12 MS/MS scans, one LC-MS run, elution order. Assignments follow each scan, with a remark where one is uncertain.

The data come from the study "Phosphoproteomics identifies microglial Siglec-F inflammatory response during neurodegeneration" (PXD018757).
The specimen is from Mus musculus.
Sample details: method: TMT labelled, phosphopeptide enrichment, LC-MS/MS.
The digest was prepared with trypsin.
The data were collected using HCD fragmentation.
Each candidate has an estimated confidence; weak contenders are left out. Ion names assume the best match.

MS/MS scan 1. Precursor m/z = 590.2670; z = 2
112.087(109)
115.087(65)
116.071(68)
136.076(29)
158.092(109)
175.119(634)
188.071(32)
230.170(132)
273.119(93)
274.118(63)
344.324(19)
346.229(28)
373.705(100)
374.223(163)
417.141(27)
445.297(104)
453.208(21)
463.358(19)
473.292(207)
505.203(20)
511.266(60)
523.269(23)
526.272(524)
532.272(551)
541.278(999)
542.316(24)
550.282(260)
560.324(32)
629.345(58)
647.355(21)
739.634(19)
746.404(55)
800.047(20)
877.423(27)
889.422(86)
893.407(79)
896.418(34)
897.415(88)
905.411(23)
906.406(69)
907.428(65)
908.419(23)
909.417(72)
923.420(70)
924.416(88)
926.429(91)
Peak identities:
y(1): 175.119
y(3): 453.208
b(2): 374.223
b(3): 473.292
b(4): 560.324
y(1)-NH3: 158.092
y(2)-NH3: 273.119
b(4)-H2O: 542.316
b(5)-H3PO4: 629.345
b(7)-H3PO4: 907.428
a(2): 346.229
a(3): 445.297
precursor-H3PO4²⁺: 541.278
immonium R-NH3: 112.087
immonium Y: 136.076
tag ion: 230.170
Proposed peptides:
- (tmt)-GSVSS(ph)YDR, probability 90%
- (tmt)-GSVS(ph)SYDR, probability 5%
The peaks do not settle the modification site.
Calculated monoisotopic mass: 1178.5172 Da
Cleavages seen: 5 of 7
Protein match: Protein kinase C and casein kinase substrate in neurons protein 1 (Pacsin1, Q61644)
Protein positions: 342-349

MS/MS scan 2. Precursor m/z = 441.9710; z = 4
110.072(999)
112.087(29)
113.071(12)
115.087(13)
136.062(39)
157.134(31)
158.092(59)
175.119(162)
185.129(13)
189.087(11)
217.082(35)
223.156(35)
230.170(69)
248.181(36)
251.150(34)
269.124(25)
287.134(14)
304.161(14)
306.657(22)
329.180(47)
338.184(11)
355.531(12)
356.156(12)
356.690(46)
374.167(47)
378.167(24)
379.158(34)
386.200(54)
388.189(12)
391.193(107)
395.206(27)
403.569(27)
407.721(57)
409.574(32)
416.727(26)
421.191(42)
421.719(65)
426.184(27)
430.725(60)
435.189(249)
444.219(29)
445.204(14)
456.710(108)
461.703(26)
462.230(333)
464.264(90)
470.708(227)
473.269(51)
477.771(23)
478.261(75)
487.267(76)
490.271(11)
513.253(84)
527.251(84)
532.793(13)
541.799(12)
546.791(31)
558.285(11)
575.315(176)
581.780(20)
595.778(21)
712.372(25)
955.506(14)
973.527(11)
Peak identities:
y(1): 175.119
y(2): 304.161
y(3): 391.193
y(4): 462.230
y(5): 575.315
y(6): 712.372
y(6)²⁺: 356.690
b(4)²⁺: 378.167
b(5)²⁺: 435.189
b(6)²⁺: 470.708
b(7)²⁺: 527.251
b(8)²⁺: 595.778
y(1)-NH3: 158.092
y(2)-NH3: 287.134
y(3)-NH3: 374.167
y(4)-H2O: 444.219
y(4)-NH3: 445.204
y(5)-NH3: 558.285
b(4)-H3PO4²⁺: 329.180
b(5)-H3PO4²⁺: 386.200
b(5)-H2O²⁺: 426.184
b(6)-H3PO4²⁺: 421.719
b(6)-H2O²⁺: 461.703
b(7)-H3PO4: 955.506
b(7)-H3PO4²⁺: 478.261
b(8)-H3PO4²⁺: 546.791
int(AL-CO): 157.134
int(AL): 185.129
int(SE-CO): 189.087
int(SE): 217.082
int(LH-CO): 223.156
int(LH): 251.150
immonium H: 110.072
immonium R-NH3: 112.087
tag ion: 230.170
Proposed peptides:
- (tmt)-S(ph)RSDNALHLASER, probability 65%
- (tmt)-SRS(ph)DNALHLASER, probability 35%
The peaks do not settle the modification site.
Protein match: Prickle-like protein 2 (Prickle2, Q80Y24)
Protein positions: 694-706

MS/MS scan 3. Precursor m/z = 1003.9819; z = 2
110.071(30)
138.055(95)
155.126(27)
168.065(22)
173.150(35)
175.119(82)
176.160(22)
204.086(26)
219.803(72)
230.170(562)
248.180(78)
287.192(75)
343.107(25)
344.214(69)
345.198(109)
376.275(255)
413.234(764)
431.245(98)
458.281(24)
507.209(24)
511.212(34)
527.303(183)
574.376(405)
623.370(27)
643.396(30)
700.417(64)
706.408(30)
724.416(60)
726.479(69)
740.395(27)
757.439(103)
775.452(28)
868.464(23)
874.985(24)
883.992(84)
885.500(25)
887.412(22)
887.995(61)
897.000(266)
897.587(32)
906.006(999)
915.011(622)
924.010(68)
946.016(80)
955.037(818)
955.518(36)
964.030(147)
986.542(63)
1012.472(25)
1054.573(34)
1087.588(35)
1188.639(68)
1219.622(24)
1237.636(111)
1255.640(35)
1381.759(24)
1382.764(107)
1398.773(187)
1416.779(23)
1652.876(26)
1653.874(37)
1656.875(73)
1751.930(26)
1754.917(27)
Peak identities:
y(1): 376.275
y(3): 574.376
b(1): 287.192
b(2): 344.214
b(3): 511.212
y(4)-H3PO4: 643.396
y(5)-H3PO4: 700.417
y(6)-H3PO4: 757.439
y(7)-H3PO4: 885.500
y(8)-H3PO4: 986.542
y(9)-H3PO4: 1087.588
y(10)-H3PO4: 1188.639
y(12)-H3PO4: 1398.773
b(3)-H3PO4: 413.234
b(5)-H3PO4: 623.370
b(6)-H3PO4: 724.416
b(9)-H3PO4: 1054.573
tag ion: 230.170
Proposed peptides:
- (tmt)-GGS(ph)PLTTTQGGS(ph)PTK(tmt), probability 98%
Calculated monoisotopic mass: 2005.9528 Da
Cleavages seen: 5 of 14
Protein match: Catenin delta-2 (Ctnnd2, O35927)
Protein positions: 262-276

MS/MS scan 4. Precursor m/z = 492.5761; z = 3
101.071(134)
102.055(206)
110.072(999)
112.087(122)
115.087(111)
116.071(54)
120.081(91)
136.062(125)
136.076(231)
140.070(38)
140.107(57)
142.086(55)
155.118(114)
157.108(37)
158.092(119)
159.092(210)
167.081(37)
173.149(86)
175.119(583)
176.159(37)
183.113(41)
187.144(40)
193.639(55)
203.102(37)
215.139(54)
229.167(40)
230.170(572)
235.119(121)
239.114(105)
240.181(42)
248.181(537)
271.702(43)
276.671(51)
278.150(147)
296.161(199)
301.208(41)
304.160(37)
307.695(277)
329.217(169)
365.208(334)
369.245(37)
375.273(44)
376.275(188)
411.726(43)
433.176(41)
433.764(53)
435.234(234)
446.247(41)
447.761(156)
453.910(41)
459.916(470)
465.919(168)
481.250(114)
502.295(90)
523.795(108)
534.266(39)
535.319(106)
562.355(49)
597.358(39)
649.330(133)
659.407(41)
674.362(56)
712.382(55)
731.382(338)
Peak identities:
y(1): 175.119
y(2): 304.160
b(1)²⁺: 193.639
b(3)²⁺: 307.695
b(4)²⁺: 365.208
y(1)-H2O: 157.108
y(1)-NH3: 158.092
y(5)-H3PO4: 649.330
b(3)-NH3: 597.358
b(4)-NH3: 712.382
b(6)-H3PO4²⁺: 481.250
precursor-H3PO4³⁺: 459.916
immonium E: 102.055
immonium R-NH3: 112.087
immonium Y: 136.076
tag ion: 230.170
Proposed peptides:
- (tmt)-RLDDYS(ph)LER, probability 95%
Calculated monoisotopic mass: 1474.7020 Da
Cleavages seen: 5 of 8
Protein match: Voltage-dependent P/Q-type calcium channel subunit alpha-1A (Cacna1a, P97445)
Protein positions: 2086-2094

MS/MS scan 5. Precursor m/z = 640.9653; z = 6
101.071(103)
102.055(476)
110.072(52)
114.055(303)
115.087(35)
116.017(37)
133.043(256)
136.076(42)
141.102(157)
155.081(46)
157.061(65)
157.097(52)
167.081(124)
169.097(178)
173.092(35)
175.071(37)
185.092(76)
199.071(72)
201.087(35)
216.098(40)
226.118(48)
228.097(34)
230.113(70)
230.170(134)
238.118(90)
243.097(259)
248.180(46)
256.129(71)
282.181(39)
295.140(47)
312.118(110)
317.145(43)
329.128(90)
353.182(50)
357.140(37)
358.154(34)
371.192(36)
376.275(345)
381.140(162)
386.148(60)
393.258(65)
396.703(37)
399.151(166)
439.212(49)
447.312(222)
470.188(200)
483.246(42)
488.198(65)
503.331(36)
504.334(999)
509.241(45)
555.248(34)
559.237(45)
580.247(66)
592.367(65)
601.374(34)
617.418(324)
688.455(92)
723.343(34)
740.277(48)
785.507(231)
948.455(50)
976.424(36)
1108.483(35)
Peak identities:
y(1): 376.275
y(2): 447.312
y(3): 504.334
y(4): 617.418
y(5): 688.455
y(6): 785.507
y(6)²⁺: 393.258
b(1): 114.055
b(2): 243.097
b(5): 488.198
b(6): 559.237
b(3)-H2O: 312.118
b(4)-H2O: 399.151
b(5)-H2O: 470.188
int(PA-CO): 141.102
int(PG): 155.081
int(SS-H2O): 157.061
int(PS-CO): 157.097
int(PS-H2O): 167.081
int(PA): 169.097
int(AT): 173.092
int(SS): 175.071
int(PS): 185.092
int(AE): 201.087
int(SGA): 216.098
int(PGA): 226.118
int(TQ): 230.113
int(PSA-H2O): 238.118
int(PSA): 256.129
int(PAL): 282.181
int(SSAA): 317.145
int(AC(cam)P): 329.128
int(PSVS): 371.192
int(PGAC(cam)): 386.148
immonium Q: 101.071
immonium E: 102.055
immonium C(cam): 133.043
tag ion: 230.170
Proposed peptides:
- (ac)-AESSAATQS(ph)PSVSSSSSGAEPSALGGGGGSPGAC(cam)PALGAK(tmt), probability 50%
- (ac)-AESSAATQSPSVSSSSSGAEPSALGGGGGS(ph)PGAC(cam)PALGAK(tmt), probability 15%
The peaks do not settle the modification site.

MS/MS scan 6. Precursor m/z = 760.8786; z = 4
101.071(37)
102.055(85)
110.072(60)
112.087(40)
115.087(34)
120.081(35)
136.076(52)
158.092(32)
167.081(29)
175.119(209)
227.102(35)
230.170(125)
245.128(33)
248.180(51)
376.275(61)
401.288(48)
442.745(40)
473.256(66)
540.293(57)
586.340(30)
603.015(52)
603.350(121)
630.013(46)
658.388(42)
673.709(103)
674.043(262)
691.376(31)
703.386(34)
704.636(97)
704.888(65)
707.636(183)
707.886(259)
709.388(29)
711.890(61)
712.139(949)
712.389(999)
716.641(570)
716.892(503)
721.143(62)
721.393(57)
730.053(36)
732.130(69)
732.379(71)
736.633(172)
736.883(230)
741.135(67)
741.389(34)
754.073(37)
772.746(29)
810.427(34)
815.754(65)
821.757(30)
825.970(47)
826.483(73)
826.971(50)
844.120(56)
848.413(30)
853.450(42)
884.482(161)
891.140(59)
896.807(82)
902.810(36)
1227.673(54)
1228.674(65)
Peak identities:
y(1): 175.119
y(3): 401.288
y(5): 658.388
y(7): 884.482
y(7)²⁺: 442.745
y(10): 1227.673
y(14)²⁺: 825.970
y(15)³⁺: 603.015
y(17)³⁺: 673.709
y(1)-NH3: 158.092
b(3)-H3PO4: 473.256
b(4)-H3PO4: 586.340
immonium Q: 101.071
immonium E: 102.055
immonium R-NH3: 112.087
immonium F: 120.081
tag ion: 230.170
y(10) 13C: 1228.674
Proposed peptides:
- (tmt)-SS(ph)SLGNS(ph)PDRGPLRPFVPEQELLR, probability 45%
- (tmt)-SSS(ph)LGNS(ph)PDRGPLRPFVPEQELLR, probability 30%
- (tmt)-S(ph)SSLGNS(ph)PDRGPLRPFVPEQELLR, probability 15%
The peaks do not settle the modification site.
Protein match: Alpha-tubulin N-acetyltransferase 1 (Atat1, Q8K341)
Protein positions: 270-293

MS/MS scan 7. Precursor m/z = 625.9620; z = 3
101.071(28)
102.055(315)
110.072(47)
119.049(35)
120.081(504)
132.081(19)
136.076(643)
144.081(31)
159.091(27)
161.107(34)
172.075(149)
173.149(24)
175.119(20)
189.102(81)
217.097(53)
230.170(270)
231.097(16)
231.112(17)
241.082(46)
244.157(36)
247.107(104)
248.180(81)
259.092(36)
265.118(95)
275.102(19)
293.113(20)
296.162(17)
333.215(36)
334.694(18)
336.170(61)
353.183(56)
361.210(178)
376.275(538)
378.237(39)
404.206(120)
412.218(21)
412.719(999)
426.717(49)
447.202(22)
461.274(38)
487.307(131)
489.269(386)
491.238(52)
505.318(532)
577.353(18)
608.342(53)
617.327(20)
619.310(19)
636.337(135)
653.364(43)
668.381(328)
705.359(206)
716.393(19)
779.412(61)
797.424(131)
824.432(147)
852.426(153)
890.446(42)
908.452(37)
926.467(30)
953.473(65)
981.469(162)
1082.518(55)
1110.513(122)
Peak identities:
y(1): 376.275
y(2): 505.318
y(3): 668.381
y(3)²⁺: 334.694
y(4): 797.424
y(5): 926.467
b(1): 361.210
b(2): 489.269
b(3): 636.337
y(2)-H2O: 487.307
y(2)-H2O²⁺: 244.157
y(4)-H2O: 779.412
y(5)-H2O: 908.452
b(3)-NH3: 619.310
b(4)-H3PO4: 705.359
b(5)-H3PO4: 852.426
b(6)-H3PO4: 981.469
b(7)-H3PO4: 1110.513
a(1): 333.215
a(2): 461.274
a(3): 608.342
int(EE-CO): 231.097
int(EE-H2O): 241.082
int(EE): 259.092
int(EY-CO): 265.118
int(EY-H2O): 275.102
int(EY): 293.113
immonium Q: 101.071
immonium E: 102.055
immonium F: 120.081
immonium Y: 136.076
tag ion: 230.170
Proposed peptides:
- (tmt)-MQFS(ph)FEEYEK(tmt), probability 99%
Calculated monoisotopic mass: 1874.8567 Da
Cleavages seen: 8 of 9
Protein match: IQ motif and SEC7 domain-containing protein 2 (Iqsec2, Q5DU25)
Protein positions: 380-389

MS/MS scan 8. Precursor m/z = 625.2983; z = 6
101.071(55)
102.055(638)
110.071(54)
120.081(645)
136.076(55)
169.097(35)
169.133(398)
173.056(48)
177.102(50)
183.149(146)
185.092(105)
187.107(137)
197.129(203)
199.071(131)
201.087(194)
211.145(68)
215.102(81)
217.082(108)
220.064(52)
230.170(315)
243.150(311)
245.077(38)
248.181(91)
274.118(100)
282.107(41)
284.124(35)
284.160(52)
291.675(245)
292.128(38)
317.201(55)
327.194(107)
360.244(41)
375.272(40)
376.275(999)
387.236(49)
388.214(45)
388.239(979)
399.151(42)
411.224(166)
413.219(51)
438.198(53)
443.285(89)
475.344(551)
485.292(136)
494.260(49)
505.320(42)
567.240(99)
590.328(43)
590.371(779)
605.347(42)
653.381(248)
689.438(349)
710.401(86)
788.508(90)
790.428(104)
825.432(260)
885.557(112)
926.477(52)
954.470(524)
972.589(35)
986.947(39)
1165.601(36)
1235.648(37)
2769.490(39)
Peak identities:
y(1): 376.275
y(2): 475.344
y(3): 590.371
y(4): 689.438
y(5): 788.508
y(6): 885.557
y(6)²⁺: 443.285
y(7): 972.589
b(1): 317.201
b(2): 388.239
b(3): 485.292
b(5): 653.381
b(6): 710.401
b(7): 825.432
b(8): 954.470
b(11): 1235.648
a(2): 360.244
a(8): 926.477
int(AP): 169.097
int(PV-CO): 169.133
int(GD): 173.056
int(PL-CO): 183.149
int(SP): 185.092
int(VD-CO): 187.107
int(PV): 197.129
int(AE): 201.087
int(PL): 211.145
int(VD): 215.102
int(DE-CO): 217.082
int(DE): 245.077
int(GFS-H2O): 274.118
int(SPV): 284.160
int(GFS): 292.128
int(GDEP): 399.151
int(EPLA): 411.224
int(PPAGD): 438.198
int(PPAGDE): 567.240
immonium E: 102.055
immonium F: 120.081
tag ion: 230.170
Proposed peptides:
- (tmt)-SAPPAGDEPLAETES(ph)ES(ph)EAELAGFSPVVDVK(tmt), probability 30%
- (tmt)-SAPPAGDEPLAET(ph)ES(ph)ESEAELAGFSPVVDVK(tmt), probability 25%
- (tmt)-SAPPAGDEPLAET(ph)ESES(ph)EAELAGFSPVVDVK(tmt), probability 25%
- (tmt)-SAPPAGDEPLAETESES(ph)EAELAGFS(ph)PVVDVK(tmt), probability 5%
The peaks do not settle the modification site.
Protein match: Reticulophagy regulator 2 (Retreg2, Q6NS82)
Protein positions: 262-292

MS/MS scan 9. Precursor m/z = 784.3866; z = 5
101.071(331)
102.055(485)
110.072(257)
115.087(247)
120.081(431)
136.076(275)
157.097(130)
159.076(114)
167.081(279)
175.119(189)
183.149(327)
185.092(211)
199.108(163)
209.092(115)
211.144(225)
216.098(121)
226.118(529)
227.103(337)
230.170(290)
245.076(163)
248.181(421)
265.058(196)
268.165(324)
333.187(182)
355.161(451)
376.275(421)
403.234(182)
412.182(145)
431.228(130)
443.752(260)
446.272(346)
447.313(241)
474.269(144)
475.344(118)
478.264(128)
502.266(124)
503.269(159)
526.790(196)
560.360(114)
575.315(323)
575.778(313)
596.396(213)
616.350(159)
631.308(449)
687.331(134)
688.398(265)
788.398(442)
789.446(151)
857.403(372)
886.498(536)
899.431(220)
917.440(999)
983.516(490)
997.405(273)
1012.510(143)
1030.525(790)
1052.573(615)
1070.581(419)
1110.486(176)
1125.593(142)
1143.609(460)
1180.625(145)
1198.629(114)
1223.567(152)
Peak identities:
y(1): 175.119
y(3): 333.187
y(4): 446.272
y(5): 575.315
y(6): 688.398
y(7): 789.446
y(8): 886.498
y(8)²⁺: 443.752
y(10)²⁺: 575.778
b(3): 503.269
b(4): 616.350
b(6): 788.398
b(7): 917.440
b(8): 1030.525
b(9): 1143.609
y(9)-H3PO4²⁺: 478.264
y(10)-H3PO4: 1052.573
y(10)-H3PO4²⁺: 526.790
y(12)-H3PO4: 1180.625
b(7)-H2O: 899.431
b(8)-H2O: 1012.510
b(9)-H2O: 1125.593
int(AS): 159.076
int(LP-CO): 183.149
int(PT): 199.108
int(EP-H2O): 209.092
int(LP): 211.144
int(GAS): 216.098
int(PQ): 226.118
int(EP): 227.103
int(DE): 245.076
int(PS(ph)): 265.058
int(PLG): 268.165
int(EPQ): 355.161
int(PQEG): 412.182
int(PLGY): 431.228
int(PLGYA): 502.266
int(PLGYAE): 631.308
immonium Q: 101.071
immonium E: 102.055
immonium Y: 136.076
tag ion: 230.170
Proposed peptides:
- (tmt)-EGSLGDELLPLGYAEPEPQEGASAGAPS(ph)PTLELASR, probability 90%
Calculated monoisotopic mass: 3916.8822 Da
Cleavages seen: 14 of 35
Protein match: BTB/POZ domain-containing protein KCTD12 (Kctd12, Q6WVG3)
Protein positions: 151-186

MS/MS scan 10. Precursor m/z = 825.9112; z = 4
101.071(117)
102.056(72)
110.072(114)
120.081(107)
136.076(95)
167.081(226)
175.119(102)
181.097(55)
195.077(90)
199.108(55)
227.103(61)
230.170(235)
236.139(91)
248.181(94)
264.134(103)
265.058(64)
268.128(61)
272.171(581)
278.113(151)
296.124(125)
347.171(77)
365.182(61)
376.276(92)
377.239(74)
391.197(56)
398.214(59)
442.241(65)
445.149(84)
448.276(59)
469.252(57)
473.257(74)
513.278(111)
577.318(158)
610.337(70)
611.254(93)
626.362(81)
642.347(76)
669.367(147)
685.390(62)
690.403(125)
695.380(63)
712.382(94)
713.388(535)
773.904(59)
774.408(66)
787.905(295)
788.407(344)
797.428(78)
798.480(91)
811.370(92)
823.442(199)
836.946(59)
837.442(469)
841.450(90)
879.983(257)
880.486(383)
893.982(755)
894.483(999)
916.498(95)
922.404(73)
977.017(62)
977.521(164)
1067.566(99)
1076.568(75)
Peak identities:
y(1): 175.119
y(2): 272.171
y(5): 611.254
y(7): 811.370
b(1): 377.239
b(2): 448.276
b(3): 577.318
b(4): 690.403
b(6): 916.498
b(8)²⁺: 610.337
b(11)²⁺: 787.905
b(12)²⁺: 837.442
b(13)²⁺: 893.982
y(4)-H3PO4: 442.241
y(5)-H3PO4: 513.278
y(6)-H3PO4: 626.362
y(7)-H3PO4: 713.388
y(8)-H3PO4: 841.450
y(8)-NH3: 922.404
b(15)-H3PO4²⁺: 977.017
int(PT-H2O): 181.097
int(PT): 199.108
int(PE): 227.103
int(PS(ph)): 265.058
immonium Q: 101.071
immonium E: 102.056
immonium F: 120.081
tag ion: 230.170
b(11)²⁺ 13C: 788.407
b(13)²⁺ 13C: 894.483
Proposed peptides:
- (tmt)-FAELPEFRPEEVLPS(ph)PTLQSLATS(ph)PR, probability 85%
- (tmt)-FAELPEFRPEEVLPSPT(ph)LQSLATS(ph)PR, probability 10%
- (tmt)-FAELPEFRPEEVLPS(ph)PTLQSLAT(ph)SPR, probability 5%
The peaks do not settle the modification site.
Calculated monoisotopic mass: 3299.6083 Da
Cleavages seen: 13 of 25
Protein match: Protein capicua homolog (Cic, Q924A2)
Protein positions: 2261-2286

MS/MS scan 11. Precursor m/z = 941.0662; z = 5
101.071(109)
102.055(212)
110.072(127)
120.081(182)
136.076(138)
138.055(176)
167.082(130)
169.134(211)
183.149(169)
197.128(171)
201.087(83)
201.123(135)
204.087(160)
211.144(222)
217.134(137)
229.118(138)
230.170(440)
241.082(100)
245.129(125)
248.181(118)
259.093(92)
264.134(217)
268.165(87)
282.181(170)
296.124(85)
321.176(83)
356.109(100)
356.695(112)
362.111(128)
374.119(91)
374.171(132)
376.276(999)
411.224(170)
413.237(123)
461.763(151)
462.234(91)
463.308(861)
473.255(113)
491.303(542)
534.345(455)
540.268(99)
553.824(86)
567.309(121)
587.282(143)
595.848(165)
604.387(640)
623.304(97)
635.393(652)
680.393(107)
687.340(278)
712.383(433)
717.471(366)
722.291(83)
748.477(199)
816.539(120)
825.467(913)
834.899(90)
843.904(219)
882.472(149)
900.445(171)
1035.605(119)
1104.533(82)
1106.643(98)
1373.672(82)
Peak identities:
y(1): 376.276
y(2): 463.308
y(3): 534.345
y(4): 635.393
y(5): 748.477
b(2): 473.255
b(5): 712.383
b(6): 825.467
b(8): 1035.605
b(9): 1106.643
int(ALP): 282.181
int(EED-H2O): 356.109
int(PPS(ph)): 362.111
int(EED): 374.119
int(PLAE): 411.224
int(PLAEE): 540.268
immonium Q: 101.071
immonium E: 102.055
tag ion: 230.170
Proposed peptides:
- (tmt)-DQPAALPLAEETANLPPS(ph)PPPS(ph)PASEQTATVEEDLLTASK(tmt), probability 40%
- (tmt)-DQPAALPLAEETANLPPS(ph)PPPSPAS(ph)EQTATVEEDLLTASK(tmt), probability 10%
- (tmt)-DQPAALPLAEETANLPPSPPPS(ph)PAS(ph)EQTATVEEDLLTASK(tmt), probability 10%
- (tmt)-DQPAALPLAEETANLPPS(ph)PPPSPASEQTAT(ph)VEEDLLTASK(tmt), probability 5%
The peaks do not settle the modification site.

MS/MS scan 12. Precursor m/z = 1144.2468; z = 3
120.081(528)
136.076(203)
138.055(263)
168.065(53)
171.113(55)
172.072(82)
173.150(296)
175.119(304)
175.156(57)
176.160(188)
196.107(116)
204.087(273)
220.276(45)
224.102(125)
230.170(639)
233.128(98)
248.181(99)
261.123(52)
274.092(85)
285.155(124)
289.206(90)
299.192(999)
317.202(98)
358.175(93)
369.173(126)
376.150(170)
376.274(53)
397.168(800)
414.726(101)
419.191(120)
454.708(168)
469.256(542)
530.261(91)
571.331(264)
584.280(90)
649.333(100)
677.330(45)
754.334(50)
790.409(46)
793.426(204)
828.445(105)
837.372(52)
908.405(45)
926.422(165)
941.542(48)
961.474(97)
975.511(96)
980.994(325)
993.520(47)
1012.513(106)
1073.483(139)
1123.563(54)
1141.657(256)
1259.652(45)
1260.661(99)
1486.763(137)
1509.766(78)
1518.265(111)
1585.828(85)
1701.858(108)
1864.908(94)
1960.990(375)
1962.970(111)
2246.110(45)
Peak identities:
y(1): 175.119
y(3): 469.256
y(4): 584.280
y(5): 941.542
y(7): 1141.657
y(7)²⁺: 571.331
y(10): 1486.763
y(11): 1585.828
y(11)²⁺: 793.426
y(14): 1960.990
y(14)²⁺: 980.994
b(1): 397.168
b(4): 754.334
b(6): 926.422
b(7): 1073.483
b(5)-H2O: 837.372
b(6)-H3PO4: 828.445
b(6)-H2O: 908.405
b(7)-H3PO4: 975.511
b(10)-H3PO4: 1259.652
a(1): 369.173
int(LG): 171.113
int(GN): 172.072
int(PY-CO): 233.128
int(PY): 261.123
int(LGN): 285.155
int(PPY): 358.175
int(PYD): 376.150
int(PPYTA): 530.261
int(PPYTAF): 677.330
immonium F: 120.081
immonium Y: 136.076
tag ion: 230.170
Proposed peptides:
- (tmt)-S(ph)PPYTAFLGNLPYDVTEDSIK(tmt)DFFR, probability 99%
Calculated monoisotopic mass: 3429.6940 Da
Cleavages seen: 12 of 24
Protein match: Eukaryotic translation initiation factor 4B (Eif4b, Q8BGD9)
Protein positions: 93-117